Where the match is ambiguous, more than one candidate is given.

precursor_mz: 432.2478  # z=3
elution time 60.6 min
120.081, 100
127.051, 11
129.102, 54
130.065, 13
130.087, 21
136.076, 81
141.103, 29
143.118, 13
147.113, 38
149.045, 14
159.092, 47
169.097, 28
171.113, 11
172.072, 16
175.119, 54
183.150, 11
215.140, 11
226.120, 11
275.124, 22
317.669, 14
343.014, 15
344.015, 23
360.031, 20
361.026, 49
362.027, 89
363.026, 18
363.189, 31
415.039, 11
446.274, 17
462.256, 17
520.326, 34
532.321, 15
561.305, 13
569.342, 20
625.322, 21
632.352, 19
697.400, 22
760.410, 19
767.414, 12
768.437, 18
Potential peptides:
* PAEHNLIFVVR [40%]
Assignments: 175.12 -> y1, 520.33 -> y4, 169.10 -> b2, 275.12 -> b5++, 141.10 -> a2, 120.08 -> immonium F

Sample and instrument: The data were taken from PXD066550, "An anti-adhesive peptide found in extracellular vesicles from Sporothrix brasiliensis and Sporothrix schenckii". This sample is of Sporothrix sp. origin. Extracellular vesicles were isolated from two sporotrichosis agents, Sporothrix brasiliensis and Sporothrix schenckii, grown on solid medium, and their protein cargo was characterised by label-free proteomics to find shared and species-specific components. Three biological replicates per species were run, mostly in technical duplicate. The protein sample was treated with trypsin for digestion. Fragmentation: HCD; instrument: Orbitrap Exploris 480.